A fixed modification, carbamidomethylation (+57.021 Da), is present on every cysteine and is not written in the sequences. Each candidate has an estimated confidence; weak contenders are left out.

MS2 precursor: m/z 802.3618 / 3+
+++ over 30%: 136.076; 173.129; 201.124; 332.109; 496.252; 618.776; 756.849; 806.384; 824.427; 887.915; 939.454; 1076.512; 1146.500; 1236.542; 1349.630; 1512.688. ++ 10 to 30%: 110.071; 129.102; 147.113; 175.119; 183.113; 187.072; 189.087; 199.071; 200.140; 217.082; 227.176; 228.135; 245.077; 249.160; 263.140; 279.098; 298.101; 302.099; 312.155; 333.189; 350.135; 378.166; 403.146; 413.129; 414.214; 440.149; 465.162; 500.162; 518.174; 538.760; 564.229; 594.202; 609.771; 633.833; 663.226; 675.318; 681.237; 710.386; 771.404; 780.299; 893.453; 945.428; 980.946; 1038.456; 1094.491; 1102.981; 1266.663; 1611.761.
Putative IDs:
1) ISEDADYVYICHN[Deamidated]NTIYGTR | very strong
Calculated mass: 2404.0641 Da; Precursor error: -0.2 ppm; Bond coverage: 17 of 19; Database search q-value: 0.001; Precursor neutral mass: 2404.064 Da
Annotation: 1236.54 y(10), 939.45 y(8), 824.43 y(7), 1076.51 y(9), 173.13 a(2), 756.85 y(12)²⁺, 201.12 b(2), 1512.69 y(12), 136.08 imm(Y), 1349.63 y(11), 618.78 y(10)²⁺, 887.92 y(14)²⁺, 332.11 int. SED, 806.38 y(13)²⁺, 496.25 y(4), 1146.50 y(19)²⁺, 945.43 y(15)²⁺, 110.07 imm(H), 980.95 y(16)²⁺, 217.08 int. SE, 183.11 b(2)-H2O, 175.12 y(1), 1038.46 y(17)²⁺, 350.14 int. ADY, 378.17 int. DYV, 263.14 int. YV, 333.19 y(3), 675.32 y(11)²⁺, 302.10 int. DAD, 538.76 y(9)²⁺, 189.09 int. SE-CO, 465.16 int. DADY, 279.10 int. DY, 710.39 y(6), 403.15 int. SEDA, 312.16 b(3)-H2O, 199.07 int. SE-H2O, 1102.98 y(18)²⁺, 1611.76 y(13), 187.07 int. DA, 245.08 int. ED, 609.77 y(10)-H2O²⁺

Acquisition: Organism of origin: Dehalobacter restrictus. Digestion protease: trypsin. Precursors were fragmented using HCD; instrument: Orbitrap Exploris 480.